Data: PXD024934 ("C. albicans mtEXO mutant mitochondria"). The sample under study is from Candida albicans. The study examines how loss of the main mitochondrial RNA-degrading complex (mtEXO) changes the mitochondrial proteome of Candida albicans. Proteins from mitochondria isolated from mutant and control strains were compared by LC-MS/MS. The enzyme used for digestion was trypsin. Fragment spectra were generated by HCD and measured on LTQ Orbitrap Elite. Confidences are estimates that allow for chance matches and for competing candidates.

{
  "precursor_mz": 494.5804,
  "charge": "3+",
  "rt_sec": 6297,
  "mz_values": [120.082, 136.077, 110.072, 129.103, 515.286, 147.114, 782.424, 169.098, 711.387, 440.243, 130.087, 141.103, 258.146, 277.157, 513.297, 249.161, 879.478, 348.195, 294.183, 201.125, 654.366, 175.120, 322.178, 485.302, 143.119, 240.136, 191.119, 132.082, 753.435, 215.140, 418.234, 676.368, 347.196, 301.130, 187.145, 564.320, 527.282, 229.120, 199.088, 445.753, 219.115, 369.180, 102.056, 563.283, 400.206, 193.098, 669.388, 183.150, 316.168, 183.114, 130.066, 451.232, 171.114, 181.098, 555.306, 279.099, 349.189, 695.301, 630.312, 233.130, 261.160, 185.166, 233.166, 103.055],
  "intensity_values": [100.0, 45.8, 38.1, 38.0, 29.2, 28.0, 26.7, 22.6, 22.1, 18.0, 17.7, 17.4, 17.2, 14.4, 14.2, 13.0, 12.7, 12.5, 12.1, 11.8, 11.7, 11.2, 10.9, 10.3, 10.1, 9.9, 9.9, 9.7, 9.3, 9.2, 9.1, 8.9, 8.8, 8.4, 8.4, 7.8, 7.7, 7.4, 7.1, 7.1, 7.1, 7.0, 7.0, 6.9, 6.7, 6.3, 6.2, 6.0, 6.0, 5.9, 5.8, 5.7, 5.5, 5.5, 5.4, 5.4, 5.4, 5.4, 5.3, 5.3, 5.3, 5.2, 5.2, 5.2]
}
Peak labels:
* 102.056 = immonium E
* 120.082 = immonium F
* 129.103 = y1-H2O
* 130.087 = y1-NH3
* 136.077 = immonium Y
* 147.114 = y1
* 240.136 = int PAA
* 249.161 = a2
* 258.146 = y5^2
* 277.157 = b2
* 347.196 = y3
* 348.195 = b3
* 369.180 = int PAAE
* 418.234 = y4
* 515.286 = y5
* 630.312 = y6
Hits: {"LYAFEDLDPAAEK": "99%"}
Mods: none | Mass error: +7.3 ppm | Share of listed intensity explained: 43% | Bonds covered: 7 of 12 | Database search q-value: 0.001 | Organism: Candida albicans | Measured neutral mass: 1480.719 Da | Residues whose order the peaks leave open: L1-Y2, F4-L7, A11-E12